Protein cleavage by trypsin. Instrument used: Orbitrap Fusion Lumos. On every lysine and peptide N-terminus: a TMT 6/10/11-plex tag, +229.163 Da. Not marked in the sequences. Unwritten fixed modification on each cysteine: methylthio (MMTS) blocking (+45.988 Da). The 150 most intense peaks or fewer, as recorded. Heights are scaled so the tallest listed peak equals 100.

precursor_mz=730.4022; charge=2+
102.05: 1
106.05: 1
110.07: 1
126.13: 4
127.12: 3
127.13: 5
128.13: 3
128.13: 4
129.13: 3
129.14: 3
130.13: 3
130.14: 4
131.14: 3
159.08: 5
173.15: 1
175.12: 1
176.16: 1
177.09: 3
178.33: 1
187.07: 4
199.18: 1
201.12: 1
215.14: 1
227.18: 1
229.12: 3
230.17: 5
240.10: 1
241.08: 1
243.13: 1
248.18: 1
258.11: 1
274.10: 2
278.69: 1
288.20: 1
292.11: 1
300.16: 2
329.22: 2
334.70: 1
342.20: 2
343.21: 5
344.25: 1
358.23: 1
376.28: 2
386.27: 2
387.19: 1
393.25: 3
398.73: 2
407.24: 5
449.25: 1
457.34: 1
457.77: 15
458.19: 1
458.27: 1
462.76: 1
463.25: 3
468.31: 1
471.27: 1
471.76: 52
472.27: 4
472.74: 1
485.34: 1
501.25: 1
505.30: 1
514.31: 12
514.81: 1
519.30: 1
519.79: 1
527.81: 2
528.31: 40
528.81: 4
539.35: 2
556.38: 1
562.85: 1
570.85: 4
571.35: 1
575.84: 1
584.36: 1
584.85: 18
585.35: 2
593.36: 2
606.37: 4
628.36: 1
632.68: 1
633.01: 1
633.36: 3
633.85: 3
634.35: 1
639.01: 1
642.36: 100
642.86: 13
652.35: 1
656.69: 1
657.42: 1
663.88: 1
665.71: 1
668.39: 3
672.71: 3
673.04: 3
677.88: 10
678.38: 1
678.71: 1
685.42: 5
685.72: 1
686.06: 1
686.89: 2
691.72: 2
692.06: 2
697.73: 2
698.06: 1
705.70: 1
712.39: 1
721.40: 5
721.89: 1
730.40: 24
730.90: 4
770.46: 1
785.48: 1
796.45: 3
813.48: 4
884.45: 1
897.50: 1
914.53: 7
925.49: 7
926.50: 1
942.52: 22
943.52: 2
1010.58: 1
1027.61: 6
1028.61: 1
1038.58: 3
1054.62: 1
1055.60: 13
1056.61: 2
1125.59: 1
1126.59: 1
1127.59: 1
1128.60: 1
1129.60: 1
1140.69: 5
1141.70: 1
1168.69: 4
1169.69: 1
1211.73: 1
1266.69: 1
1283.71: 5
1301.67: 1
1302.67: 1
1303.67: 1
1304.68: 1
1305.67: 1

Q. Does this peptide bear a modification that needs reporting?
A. Modifications to report: none.

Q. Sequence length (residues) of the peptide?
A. 11 residues in total.

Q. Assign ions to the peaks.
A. 102.05 -> imm E, 106.05 -> y1+, 126.13 -> reporter, 127.12 -> reporter, 127.13 -> reporter, 128.13 -> reporter, 128.13 -> reporter, 129.13 -> reporter, 129.14 -> reporter, 130.13 -> reporter, 130.14 -> reporter, 131.14 -> reporter, 159.08 -> y2-H2O+, 177.09 -> y2+, 187.07 -> int. DA, 199.18 -> int. LL-CO, 201.12 -> int. LD-CO, 215.14 -> int. EL-CO, 227.18 -> int. LL, 229.12 -> int. LD, 230.17 -> cleaved tag, 240.10 -> int. EQ-H2O, 243.13 -> int. EL, 258.11 -> int. EQ, 274.10 -> y3-H2O+, 292.11 -> y3+, 300.16 -> int. VAE, 342.20 -> int. LLD, 386.27 -> b1+, 387.19 -> y4-H2O+, 398.73 -> b5-NH3++, 407.24 -> b5++, 457.34 -> a2+, 458.19 -> int. AEQE, 462.76 -> b6-H2O++, 463.25 -> b6-NH3++, 468.31 -> b2-NH3+, 471.76 -> b6++, 472.27 -> b6++ isotope, 485.34 -> b2+, 519.30 -> b7-H2O++, 519.79 -> b7-NH3++, 528.31 -> b7++, 528.81 -> b7++ isotope, 539.35 -> b3-NH3+, 556.38 -> b3+, 575.84 -> b8-H2O++, 584.85 -> b8++, 585.35 -> b8++ isotope, 633.36 -> b9-H2O++, 633.85 -> b9-NH3++, 634.35 -> b9-NH3++ isotope, 642.36 -> b9++, 642.86 -> b9++ isotope, 657.42 -> a4+, 668.39 -> b4-NH3+, 677.88 -> b10++, 678.38 -> b10++ isotope, 685.42 -> b4+, 721.40 -> precursor-H2O++, 721.89 -> precursor-H2O++ isotope, 730.40 -> precursor++, 730.90 -> precursor++ isotope, 785.48 -> a5+, 796.45 -> b5-NH3+, 813.48 -> b5+, 914.53 -> a6+, 925.49 -> b6-NH3+, 926.50 -> b6-NH3+ isotope, 942.52 -> b6+, 943.52 -> b6+ isotope, 1027.61 -> a7+, 1028.61 -> a7+ isotope, 1038.58 -> b7-NH3+, 1055.60 -> b7+, 1056.61 -> b7+ isotope, 1140.69 -> a8+, 1141.70 -> a8+ isotope, 1168.69 -> b8+, 1169.69 -> b8+ isotope, 1266.69 -> b9-NH3+, 1283.71 -> b9+

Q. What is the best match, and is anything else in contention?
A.
1. RVAEQELLDAS (99%)

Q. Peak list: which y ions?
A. y1, y2 and y3.

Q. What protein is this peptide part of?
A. Myosin-4 (Myh4, Q5SX39), residues 1704 to 1714.